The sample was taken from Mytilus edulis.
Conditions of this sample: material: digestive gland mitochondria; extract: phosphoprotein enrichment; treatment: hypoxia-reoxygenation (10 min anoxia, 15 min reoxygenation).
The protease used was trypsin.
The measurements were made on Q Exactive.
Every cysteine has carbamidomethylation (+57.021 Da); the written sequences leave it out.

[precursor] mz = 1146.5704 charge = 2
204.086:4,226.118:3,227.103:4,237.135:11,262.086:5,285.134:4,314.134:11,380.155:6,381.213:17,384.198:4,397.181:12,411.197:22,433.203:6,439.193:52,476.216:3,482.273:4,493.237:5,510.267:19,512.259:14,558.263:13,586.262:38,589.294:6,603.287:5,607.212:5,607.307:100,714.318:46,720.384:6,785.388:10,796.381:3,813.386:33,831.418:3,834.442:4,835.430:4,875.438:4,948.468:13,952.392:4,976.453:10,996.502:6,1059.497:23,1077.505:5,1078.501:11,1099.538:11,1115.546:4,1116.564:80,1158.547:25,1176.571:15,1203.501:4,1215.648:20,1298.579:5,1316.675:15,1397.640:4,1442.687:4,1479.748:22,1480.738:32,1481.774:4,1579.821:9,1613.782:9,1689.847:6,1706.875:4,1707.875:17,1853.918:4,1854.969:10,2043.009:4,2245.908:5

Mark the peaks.
381.213 -> y3, 607.307 -> y5, 720.384 -> y6, 834.442 -> y7, 948.468 -> y8, 1116.564 -> y10, 1215.648 -> y11, 1316.675 -> y12, 1479.748 -> y13, 1706.875 -> y15, 1853.918 -> y16, 439.193 -> b4, 586.262 -> b5, 714.318 -> b6, 813.386 -> b7, 976.453 -> b8, 1077.505 -> b9, 1176.571 -> b10, 493.237 -> y4-NH3, 589.294 -> y5-H2O, 1099.538 -> y10-NH3, 1689.847 -> y15-NH3, 1059.497 -> b9-H2O, 1158.547 -> b10-H2O, 411.197 -> a4, 558.263 -> a5, 785.388 -> a7, 227.103 -> int(PE), 237.135 -> int(VH), 285.134 -> int(HF), 314.134 -> int(PES), 397.181 -> int(PANN), 510.267 -> int(PANNL), 512.259 -> int(VHFQ)

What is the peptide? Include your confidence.
SDVHFQVYTVPANNLPESFK (0.99)

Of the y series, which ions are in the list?
y3, y5, y6, y7, y8, y10, y11, y12, y13, y15 and y16.

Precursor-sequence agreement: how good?
The expected m/z is 1146.5684, making the error +1.7 ppm.

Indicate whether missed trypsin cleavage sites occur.
Zero.

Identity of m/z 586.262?
Identity of m/z 586.262: b5 - the first 5 residues (SDVHF), charge 1+.